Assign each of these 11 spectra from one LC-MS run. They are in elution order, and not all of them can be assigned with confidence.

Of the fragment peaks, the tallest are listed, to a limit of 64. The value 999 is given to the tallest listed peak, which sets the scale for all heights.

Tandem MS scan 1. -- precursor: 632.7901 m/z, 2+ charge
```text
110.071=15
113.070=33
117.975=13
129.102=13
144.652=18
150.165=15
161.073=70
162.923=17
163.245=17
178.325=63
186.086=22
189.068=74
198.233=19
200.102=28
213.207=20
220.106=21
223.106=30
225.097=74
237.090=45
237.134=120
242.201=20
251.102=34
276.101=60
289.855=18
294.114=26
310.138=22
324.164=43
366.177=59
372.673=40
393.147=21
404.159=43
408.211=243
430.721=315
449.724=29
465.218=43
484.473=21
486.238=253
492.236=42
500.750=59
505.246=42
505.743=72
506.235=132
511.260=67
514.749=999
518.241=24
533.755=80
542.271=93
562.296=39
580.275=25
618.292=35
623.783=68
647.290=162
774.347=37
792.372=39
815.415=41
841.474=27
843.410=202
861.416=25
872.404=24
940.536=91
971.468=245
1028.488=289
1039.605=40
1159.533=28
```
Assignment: VHEGAH[Oxidation]PVQGMS
Assignment confidence: moderate, 75%
Alternatives: none
Observed mass: 1263.566 Da
Interpreted peaks: imm H 110.071, GM-CO internal 161.073, QG internal 186.086, GM internal 189.068, AH[Oxidation] internal 225.097, y2 237.090, b2 237.134, y3-H2O 276.101, y3 294.114, b3 366.177, b7++ 372.673, y4-H2O 404.159, b9++ 486.238, b10-H2O++ 505.743, b10-NH3++ 506.235, b10++ 514.749, b11++ 580.275, y6 618.292, p-H2O++ 623.783, b6 647.290, a8 815.415, b8 843.410, b9 971.468, b10 1028.488, b11 1159.533

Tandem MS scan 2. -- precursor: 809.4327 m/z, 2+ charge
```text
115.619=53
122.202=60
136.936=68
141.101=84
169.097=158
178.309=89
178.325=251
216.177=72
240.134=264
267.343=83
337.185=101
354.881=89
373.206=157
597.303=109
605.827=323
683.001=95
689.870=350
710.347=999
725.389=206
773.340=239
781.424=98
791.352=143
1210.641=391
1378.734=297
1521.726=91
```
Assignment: PAAPAPEVNGNVKPEK
Assignment confidence: strong, 90%
Alternatives: none
Observed mass: 1616.851 Da
Stretches of unproven order: P1-A2, P6-K13, P14-K16
Interpreted peaks: a2 141.101, b2 169.097, b3 240.134, b4 337.185, y3 373.206, y11-NH3++ 597.303, y11++ 605.827, y13++ 689.870, y14++ 725.389, y11 1210.641, y13 1378.734

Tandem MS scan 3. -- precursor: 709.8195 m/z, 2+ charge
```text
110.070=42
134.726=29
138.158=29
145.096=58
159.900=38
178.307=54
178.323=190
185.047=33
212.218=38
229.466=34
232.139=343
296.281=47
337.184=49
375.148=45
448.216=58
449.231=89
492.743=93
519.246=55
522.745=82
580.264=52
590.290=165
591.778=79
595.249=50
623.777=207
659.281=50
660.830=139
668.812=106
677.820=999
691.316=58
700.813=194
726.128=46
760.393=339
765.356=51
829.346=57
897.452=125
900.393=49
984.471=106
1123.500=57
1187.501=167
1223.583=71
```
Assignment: TASDM[Oxidation]HGIAATDGR
Assignment confidence: very strong, 99%
Alternatives: none
Observed mass: 1417.624 Da
Termini: one end was not made by the enzyme
Stretches of unproven order: T1-A2, G7-I8, T11-D12, G13-R14
Interpreted peaks: imm H 110.070, a2 145.096, y2 232.139, b4 375.148, y4 448.216, y9++ 449.231, y5 519.246, y10++ 522.745, y11++ 580.264, y6 590.290, y12-CH4SO++ 591.778, b6-CH4SO 595.249, y12++ 623.777, p-CH4SO++ 677.820, p-H2O++ 700.813, y8 760.393, b8-CH4SO 765.356, b8 829.346, y9 897.452, b9 900.393, b12-CH4SO 1123.500, b12 1187.501

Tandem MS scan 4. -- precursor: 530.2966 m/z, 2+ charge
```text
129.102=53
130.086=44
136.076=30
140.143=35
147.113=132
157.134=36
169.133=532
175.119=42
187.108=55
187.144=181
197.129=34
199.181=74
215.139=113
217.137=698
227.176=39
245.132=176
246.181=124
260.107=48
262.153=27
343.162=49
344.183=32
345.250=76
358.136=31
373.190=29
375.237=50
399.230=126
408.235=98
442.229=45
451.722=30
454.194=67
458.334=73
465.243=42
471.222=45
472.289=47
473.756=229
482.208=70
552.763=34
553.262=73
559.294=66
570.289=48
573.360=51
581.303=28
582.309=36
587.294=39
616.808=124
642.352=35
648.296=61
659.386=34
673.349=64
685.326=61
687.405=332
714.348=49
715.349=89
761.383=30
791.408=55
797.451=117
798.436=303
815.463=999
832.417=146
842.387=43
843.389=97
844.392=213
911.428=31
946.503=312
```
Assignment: LMQNDLVVK
Assignment confidence: very strong, 99%
Alternatives: none
Observed mass: 1058.579 Da
Stretches of unproven order: none
Interpreted peaks: y1-H2O 129.102, y1-NH3 130.086, y1 147.113, a2 217.137, b2 245.132, y2 246.181, MQ internal 260.107, NDL internal 343.162, y3 345.250, QND internal 358.136, b3 373.190, y7-H2O++ 399.230, y7++ 408.235, NDLV internal 442.229, y4 458.334, y8-NH3++ 465.243, QNDL internal 471.222, y8++ 473.756, y5 573.360, y6 687.405, b6 715.349, y7-H2O 797.451, y7-NH3 798.436, y7 815.463, y8 946.503

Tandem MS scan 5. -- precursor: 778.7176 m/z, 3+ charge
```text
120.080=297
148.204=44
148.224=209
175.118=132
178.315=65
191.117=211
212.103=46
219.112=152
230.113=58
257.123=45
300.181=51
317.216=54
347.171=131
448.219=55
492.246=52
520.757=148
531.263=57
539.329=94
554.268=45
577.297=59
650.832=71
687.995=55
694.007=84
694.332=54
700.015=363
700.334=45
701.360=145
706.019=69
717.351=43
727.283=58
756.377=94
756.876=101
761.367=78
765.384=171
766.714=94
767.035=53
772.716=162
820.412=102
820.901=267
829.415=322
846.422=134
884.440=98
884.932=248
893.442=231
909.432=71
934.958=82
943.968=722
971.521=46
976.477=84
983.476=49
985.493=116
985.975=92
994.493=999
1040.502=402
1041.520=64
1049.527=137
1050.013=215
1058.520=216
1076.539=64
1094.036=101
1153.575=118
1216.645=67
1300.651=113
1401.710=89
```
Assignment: FAQTTQQQTFIGHSH[Oxidation]NGLFR
Assignment confidence: moderate, 65%
Alternatives: none
Observed mass: 2333.131 Da
Interpreted peaks: imm F 120.080, y1 175.118, a2 191.117, QT-H2O internal 212.103, b2 219.112, QT internal 230.113, QQ internal 257.123, b3 347.171, b4 448.219, y8++ 492.246, y9++ 520.757, b5-H2O 531.263, y10++ 577.297, y11++ 650.832, y12++ 701.360, y18+++ 706.019, y13-H2O++ 756.377, y13-NH3++ 756.876, y13++ 765.384, p-H2O+++ 772.716, y14-H2O++ 820.412, y14-NH3++ 820.901, y14++ 829.415, y7 846.422, y15-H2O++ 884.440, y15-NH3++ 884.932, y15++ 893.442, y16-H2O++ 934.958, y16++ 943.968, y8 983.476, y17-H2O++ 985.493, y17-NH3++ 985.975, y17++ 994.493, y9 1040.502, y18-H2O++ 1049.527, y18-NH3++ 1050.013, y18++ 1058.520, y19++ 1094.036, y10 1153.575, y11 1300.651, y12 1401.710

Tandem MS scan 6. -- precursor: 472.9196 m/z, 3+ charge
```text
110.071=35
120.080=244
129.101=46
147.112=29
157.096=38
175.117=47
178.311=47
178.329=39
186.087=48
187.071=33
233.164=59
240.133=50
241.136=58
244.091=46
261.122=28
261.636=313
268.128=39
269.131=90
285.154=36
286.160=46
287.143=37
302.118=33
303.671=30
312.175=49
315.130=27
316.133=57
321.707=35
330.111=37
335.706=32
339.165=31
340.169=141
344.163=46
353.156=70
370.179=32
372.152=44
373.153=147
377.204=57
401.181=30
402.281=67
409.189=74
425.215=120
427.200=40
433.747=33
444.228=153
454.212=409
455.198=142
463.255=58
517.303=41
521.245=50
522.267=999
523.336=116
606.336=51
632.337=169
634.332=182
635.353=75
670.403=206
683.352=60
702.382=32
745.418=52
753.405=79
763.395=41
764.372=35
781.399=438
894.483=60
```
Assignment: TNHPALFLPYSR at M+1
Assignment confidence: very strong, 99%
Alternatives: none
Observed mass: 1415.737 Da (M+1 peak)
Stretches of unproven order: T1-H3, P4-A5, Y10-S11
Interpreted peaks: imm H 110.071, imm F 120.080, y1 175.117, b5++ 261.122, y4++ 261.636, b3 353.156, y3 425.215, b5 521.245, y4 522.267, a6 606.336, b6 634.332, y5 635.353, a7 753.405, b7-H2O 763.395, b7-NH3 764.372, b7 781.399, b8 894.483

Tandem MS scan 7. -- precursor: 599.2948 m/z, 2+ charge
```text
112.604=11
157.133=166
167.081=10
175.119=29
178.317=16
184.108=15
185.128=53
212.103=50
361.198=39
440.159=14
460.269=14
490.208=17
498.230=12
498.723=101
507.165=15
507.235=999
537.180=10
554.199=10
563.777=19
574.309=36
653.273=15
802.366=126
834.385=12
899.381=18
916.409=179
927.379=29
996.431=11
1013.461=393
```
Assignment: ALPNC[Nethylmaleimide]NVWR
Assignment confidence: very strong, 99%
Alternatives: none
Observed mass: 1196.575 Da
Stretches of unproven order: none
Interpreted peaks: a2 157.133, y1 175.119, PN-CO internal 184.108, b2 185.128, PN internal 212.103, y2 361.198, PNC[Nethylmaleimide] internal 440.159, y3 460.269, y7-NH3++ 498.723, y7++ 507.235, PNC[Nethylmaleimide]N internal 554.199, y8++ 563.777, y4 574.309, PNC[Nethylmaleimide]NV internal 653.273, y5 802.366, y6-NH3 899.381, y6 916.409, y7-NH3 996.431, y7 1013.461

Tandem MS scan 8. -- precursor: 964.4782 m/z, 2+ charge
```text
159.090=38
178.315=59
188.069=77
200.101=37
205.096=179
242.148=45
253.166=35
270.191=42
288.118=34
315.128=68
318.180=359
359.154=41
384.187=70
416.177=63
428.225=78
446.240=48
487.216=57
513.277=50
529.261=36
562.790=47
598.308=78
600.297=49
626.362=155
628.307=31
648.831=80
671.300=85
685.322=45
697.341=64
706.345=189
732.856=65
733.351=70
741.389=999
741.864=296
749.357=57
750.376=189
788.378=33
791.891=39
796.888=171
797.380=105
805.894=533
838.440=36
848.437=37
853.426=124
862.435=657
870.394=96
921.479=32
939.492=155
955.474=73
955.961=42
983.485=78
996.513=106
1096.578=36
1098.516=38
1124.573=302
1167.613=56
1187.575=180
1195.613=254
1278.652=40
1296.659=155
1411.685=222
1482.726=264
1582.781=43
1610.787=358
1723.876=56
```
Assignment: LRENLDPTGQATDAQLW
Assignment confidence: very strong, 99%
Alternatives: none
Observed mass: 1926.942 Da
Termini: one end was not made by the enzyme
Stretches of unproven order: L1-R2, E3-N4
Interpreted peaks: imm W 159.090, QA internal 200.101, y1 205.096, QL internal 242.148, b2-NH3 253.166, b2 270.191, ATD internal 288.118, DAQ internal 315.128, y2 318.180, ATDA internal 359.154, PTGQ internal 384.187, QATD internal 416.177, y3 446.240, b4 513.277, b10++ 562.790, b11++ 598.308, b5 626.362, b12++ 648.831, b13-H2O++ 697.341, b13++ 706.345, b14-H2O++ 732.856, y6 733.351, b6 741.389, b14++ 741.864, b15-H2O++ 796.888, b15-NH3++ 797.380, b15++ 805.894, b7 838.440, b16-H2O++ 853.426, b16++ 862.435, b8-H2O 921.479, b8 939.492, p-H2O++ 955.474, p-NH3++ 955.961, b9 996.513, a10 1096.578, b10 1124.573, a11 1167.613, y11 1187.575, b11 1195.613, b12-H2O 1278.652, b12 1296.659, b13 1411.685, b14 1482.726, a15 1582.781, b15 1610.787, b16 1723.876

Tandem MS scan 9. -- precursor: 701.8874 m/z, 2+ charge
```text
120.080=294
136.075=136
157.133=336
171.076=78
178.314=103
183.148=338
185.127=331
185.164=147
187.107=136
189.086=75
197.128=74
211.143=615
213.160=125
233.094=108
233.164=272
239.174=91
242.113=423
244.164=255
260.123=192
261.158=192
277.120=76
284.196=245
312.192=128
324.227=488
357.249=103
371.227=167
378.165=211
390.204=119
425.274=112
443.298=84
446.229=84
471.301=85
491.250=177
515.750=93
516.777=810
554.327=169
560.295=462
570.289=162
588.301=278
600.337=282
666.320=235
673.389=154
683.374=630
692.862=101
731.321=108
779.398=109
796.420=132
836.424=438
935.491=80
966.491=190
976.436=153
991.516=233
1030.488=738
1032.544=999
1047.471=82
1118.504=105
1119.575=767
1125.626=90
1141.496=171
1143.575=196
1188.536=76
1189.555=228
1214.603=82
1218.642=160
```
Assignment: ALVSPVGIFQTDR
Assignment confidence: very strong, 99%
Alternatives: none
Observed mass: 1401.760 Da
Termini: one end was not made by the enzyme
Stretches of unproven order: A1-L2, F9-R13
Interpreted peaks: imm F 120.080, a2 157.133, b2 185.127, b3 284.196, b4 371.227, y6++ 390.204, y9++ 516.777, y10++ 560.295, y5 666.320, y6 779.398, y7 836.424, y8 935.491, y9 1032.544, y10 1119.575, y11 1218.642

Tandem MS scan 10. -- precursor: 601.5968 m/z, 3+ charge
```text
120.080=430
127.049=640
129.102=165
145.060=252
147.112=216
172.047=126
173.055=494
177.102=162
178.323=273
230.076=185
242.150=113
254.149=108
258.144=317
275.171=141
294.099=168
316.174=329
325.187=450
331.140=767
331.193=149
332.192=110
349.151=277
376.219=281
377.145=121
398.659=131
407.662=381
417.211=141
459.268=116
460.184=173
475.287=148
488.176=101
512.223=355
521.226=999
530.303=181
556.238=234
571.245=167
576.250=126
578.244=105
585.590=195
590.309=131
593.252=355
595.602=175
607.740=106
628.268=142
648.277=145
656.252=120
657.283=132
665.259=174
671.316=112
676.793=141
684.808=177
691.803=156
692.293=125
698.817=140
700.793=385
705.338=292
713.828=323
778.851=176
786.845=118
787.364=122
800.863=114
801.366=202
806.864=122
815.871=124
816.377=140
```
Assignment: GDGFLQAVASVDDVTQK plus an iron(III) ion in place of three protons (+52.911 Da), site not determined
Assignment confidence: strong, 90%
Alternatives: none
Observed mass: 1801.769 Da
Interpreted peaks: imm F 120.080, y1-H2O 129.102, a2 145.060, y1 147.112, b2 173.055, b3 230.076, AVA internal 242.150, y2-NH3 258.144, y2 275.171, a4 349.151, y3 376.219, b4 377.145, y4 475.287, y5 590.309, y11++ 593.252, p-H2O+++ 595.602, y12-H2O++ 648.277, y12++ 657.283, b7-H2O 671.316, y13++ 713.828, y14-NH3++ 778.851, y14++ 787.364, y15-H2O++ 806.864, y15++ 815.871, y15++ M+1 816.377

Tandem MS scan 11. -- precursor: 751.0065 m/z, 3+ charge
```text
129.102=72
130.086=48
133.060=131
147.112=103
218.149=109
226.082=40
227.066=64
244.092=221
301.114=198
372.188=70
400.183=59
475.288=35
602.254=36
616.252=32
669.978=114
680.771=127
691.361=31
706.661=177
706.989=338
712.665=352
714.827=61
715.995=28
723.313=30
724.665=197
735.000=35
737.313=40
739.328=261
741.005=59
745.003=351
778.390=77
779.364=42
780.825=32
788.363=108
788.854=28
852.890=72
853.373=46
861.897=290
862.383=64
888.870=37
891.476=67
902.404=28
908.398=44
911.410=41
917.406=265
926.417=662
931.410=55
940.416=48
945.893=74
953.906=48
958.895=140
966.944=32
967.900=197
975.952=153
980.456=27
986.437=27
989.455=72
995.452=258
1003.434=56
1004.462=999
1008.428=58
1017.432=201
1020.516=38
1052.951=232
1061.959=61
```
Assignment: DQGVEFFSSPVELSSEGTVAK with a calcium ion in place of two protons (+37.947 Da) (unlocalised)
Assignment confidence: strong, 90%
Alternatives: none
Observed mass: 2249.998 Da
Interpreted peaks: y1-H2O 129.102, y1-NH3 130.086, y1 147.112, y2 218.149, b2-H2O 226.082, b2-NH3 227.066, b2 244.092, b3 301.114, a4 372.188, b4 400.183, y5 475.288, y19+++ 669.978, y7 691.361, y20+++ 712.665, y14++ 714.827, p-H2O+++ 745.003, y8 778.390, y15-H2O++ 779.364, y15++ 788.363, y16-H2O++ 852.890, y16++ 861.897, y9 891.476, y17-H2O++ 917.406, y17++ 926.417, y18-H2O++ 966.944, y18++ 975.952, y19-H2O++ 995.452, y19++ 1004.462

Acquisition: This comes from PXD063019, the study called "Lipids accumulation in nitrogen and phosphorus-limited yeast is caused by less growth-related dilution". Organisms in this study: Yarrowia lipolytica and Rhodotorula toruloides. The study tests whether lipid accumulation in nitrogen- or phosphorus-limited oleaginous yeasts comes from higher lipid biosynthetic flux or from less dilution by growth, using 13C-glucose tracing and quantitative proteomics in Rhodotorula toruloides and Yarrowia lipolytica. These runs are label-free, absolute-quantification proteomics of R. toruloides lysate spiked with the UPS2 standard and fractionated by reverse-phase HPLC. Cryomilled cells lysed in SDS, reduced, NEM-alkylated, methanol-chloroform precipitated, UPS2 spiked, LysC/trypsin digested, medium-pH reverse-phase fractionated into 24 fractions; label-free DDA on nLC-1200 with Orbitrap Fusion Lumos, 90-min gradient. Experimental condition: strain: IFO0880; material: cells; method: label-free data-dependent acquisition, Orbitrap Fusion Lumos. Protease used: trypsin. For these spectra the fragmentation method was HCD.